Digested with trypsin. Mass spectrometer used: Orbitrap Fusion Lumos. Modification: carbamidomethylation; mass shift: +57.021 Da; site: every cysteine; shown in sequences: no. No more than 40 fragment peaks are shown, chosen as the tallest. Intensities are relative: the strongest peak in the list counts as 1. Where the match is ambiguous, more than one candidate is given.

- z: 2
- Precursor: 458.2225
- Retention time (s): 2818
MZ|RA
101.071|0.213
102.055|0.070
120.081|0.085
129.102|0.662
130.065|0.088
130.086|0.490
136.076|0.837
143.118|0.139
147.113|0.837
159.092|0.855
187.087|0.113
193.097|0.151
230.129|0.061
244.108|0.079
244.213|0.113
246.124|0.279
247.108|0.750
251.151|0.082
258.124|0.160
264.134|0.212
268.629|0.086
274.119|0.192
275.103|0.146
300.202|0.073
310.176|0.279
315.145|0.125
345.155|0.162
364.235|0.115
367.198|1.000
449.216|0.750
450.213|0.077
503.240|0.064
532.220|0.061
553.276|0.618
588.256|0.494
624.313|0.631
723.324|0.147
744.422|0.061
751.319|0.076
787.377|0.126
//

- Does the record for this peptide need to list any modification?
  No, there is none to report.

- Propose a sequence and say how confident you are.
  QYAWGYK
Match confidence: near certain, 99%
Other possibilities: nothing close

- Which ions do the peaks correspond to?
  101.07 → a1
129.10 → y1-H2O
130.09 → y1-NH3
136.08 → imm. Y
147.11 → y1
159.09 → imm. W
230.13 → int(AW-CO)
244.11 → int(WG)
258.12 → int(AW)
264.13 → a2
268.63 → y4-NH3(2+)
274.12 → b2-H2O
275.10 → b2-NH3
310.18 → y2
315.15 → int(AWG)
345.16 → b3-H2O
367.20 → y3
449.22 → prec-H2O(2+)
532.22 → b4-NH3
553.28 → y4
588.26 → b5-H2O
624.31 → y5
751.32 → b6-H2O
787.38 → y6

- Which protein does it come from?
  60S ribosomal protein L37-A, putative (EHI_015320, C4M0X0), residues 46 to 52.